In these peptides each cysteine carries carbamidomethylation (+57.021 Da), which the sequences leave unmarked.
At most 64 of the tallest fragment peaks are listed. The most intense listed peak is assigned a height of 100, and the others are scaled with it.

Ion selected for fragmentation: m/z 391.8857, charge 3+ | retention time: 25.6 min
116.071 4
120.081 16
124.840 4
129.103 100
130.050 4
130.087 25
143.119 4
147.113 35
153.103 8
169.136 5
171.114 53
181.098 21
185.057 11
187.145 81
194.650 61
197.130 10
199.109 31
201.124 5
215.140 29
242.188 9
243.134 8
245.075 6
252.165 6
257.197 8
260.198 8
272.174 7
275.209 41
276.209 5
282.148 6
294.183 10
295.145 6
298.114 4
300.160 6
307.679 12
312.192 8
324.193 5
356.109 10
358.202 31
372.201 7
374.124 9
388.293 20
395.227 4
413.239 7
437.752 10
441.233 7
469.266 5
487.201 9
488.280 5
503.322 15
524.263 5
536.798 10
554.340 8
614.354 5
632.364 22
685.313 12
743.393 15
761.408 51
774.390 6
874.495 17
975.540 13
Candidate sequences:
#1 TPTLEEDLKK | 99%
Elemental formula: C51H88N12O19
Calculated monoisotopic mass: 1172.6289 Da
Mass error: +5.4 ppm
Share of listed intensity explained: 85%
Protein's organism: Homo sapiens
Measured neutral mass: 1172.635 Da
Specificity: one end was not made by the enzyme
Order not shown by the fragments: none
Peaks accounted for:
116.071 4 ?
120.081 16 ?
124.840 4 ?
129.103 100 y1-H2O
130.050 4 ?
130.087 25 y1-NH3
143.119 4 ?
147.113 35 y1
153.103 8 ?
169.136 5 ?
171.114 53 a2
181.098 21 b2-H2O
185.057 11 ?
187.145 81 TL-CO internal
194.650 61 y3²⁺
197.130 10 TL-H2O internal
199.109 31 b2
201.124 5 ?
215.140 29 TL internal
242.188 9 LK internal
243.134 8 LE internal
245.075 6 ?
252.165 6 y4²⁺
257.197 8 y2-H2O
260.198 8 ?
272.174 7 ?
275.209 41 y2
276.209 5 ?
282.148 6 b3-H2O
294.183 10 PTL-H2O internal
295.145 6 ?
298.114 4 ?
300.160 6 b3
307.679 12 y5-H2O²⁺
312.192 8 PTL internal
324.193 5 ?
356.109 10 EED-H2O internal
358.202 31 y9³⁺
372.201 7 y6-H2O²⁺
374.124 9 EED internal
388.293 20 y3
395.227 4 b4-H2O
413.239 7 b4
437.752 10 y7²⁺
441.233 7 PTLE internal
469.266 5 ?
487.201 9 ?
488.280 5 y8²⁺
503.322 15 y4
524.263 5 ?
536.798 10 y9²⁺
554.340 8 ?
614.354 5 y5-H2O
632.364 22 y5
685.313 12 ?
743.393 15 y6-H2O
761.408 51 y6
774.390 6 ?
874.495 17 y7
975.540 13 y8

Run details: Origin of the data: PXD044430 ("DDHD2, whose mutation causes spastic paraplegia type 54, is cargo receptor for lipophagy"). The sample comes from Homo sapiens. 293T cells transfected with FLAG-DDHD2, treated 24 h with oleic acid, lysed in NP-40; anti-FLAG immunoprecipitation, FLAG peptide elution; LC-MS/MS on Orbitrap Fusion Lumos. Sample conditions: strain: 293T; material: cell lysate; genotype: FLAG-DDHD2 overexpression; treatment: oleic acid; extract: anti-FLAG immunoprecipitation. Digested with trypsin. Instrument and fragmentation method: Orbitrap Fusion Lumos, HCD.